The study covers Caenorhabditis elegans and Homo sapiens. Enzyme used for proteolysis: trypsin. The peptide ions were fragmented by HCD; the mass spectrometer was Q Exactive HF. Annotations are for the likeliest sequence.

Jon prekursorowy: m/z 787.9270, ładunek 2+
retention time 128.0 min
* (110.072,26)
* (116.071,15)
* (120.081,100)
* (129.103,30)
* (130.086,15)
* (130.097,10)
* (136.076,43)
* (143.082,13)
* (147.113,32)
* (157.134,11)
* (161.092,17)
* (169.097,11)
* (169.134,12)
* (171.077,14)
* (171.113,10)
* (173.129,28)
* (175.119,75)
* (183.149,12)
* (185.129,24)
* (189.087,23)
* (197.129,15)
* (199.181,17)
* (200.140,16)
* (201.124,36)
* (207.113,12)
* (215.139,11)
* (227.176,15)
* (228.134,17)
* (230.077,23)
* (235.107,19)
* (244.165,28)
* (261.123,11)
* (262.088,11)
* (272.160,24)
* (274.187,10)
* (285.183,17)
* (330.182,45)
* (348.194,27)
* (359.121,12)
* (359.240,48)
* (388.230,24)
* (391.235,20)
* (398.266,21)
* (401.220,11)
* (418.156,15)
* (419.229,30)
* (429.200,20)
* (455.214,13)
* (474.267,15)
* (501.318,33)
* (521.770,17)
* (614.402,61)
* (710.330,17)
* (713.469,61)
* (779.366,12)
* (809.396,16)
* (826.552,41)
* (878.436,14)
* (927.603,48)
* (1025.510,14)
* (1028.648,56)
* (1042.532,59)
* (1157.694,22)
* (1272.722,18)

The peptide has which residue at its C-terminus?
Arginine, R.

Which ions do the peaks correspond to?
175.119 = y1+ +R, 274.187 = y2+ +V, 388.230 = y3+ +N, 501.318 = y4+ +L, 614.402 = y5+ +L, 713.469 = y6+ +V, 826.552 = y7+ +L, 927.603 = y8+ +T, 1028.648 = y9+ +T, 1157.694 = y10+ +E, 1272.722 = y11+ +D, 189.087 = b2+ +ST, 418.156 = b4+ +ND, 171.077 = b2-H2O+, 161.092 = a2+, 359.121 = int. NDE

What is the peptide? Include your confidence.
STNDETTLVLLNVR
Probability correct: 99%

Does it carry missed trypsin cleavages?
It has none.

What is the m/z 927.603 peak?
mz=927.603; ion=y8+; description=the last 8 residues (TLVLLNVR), charge 1+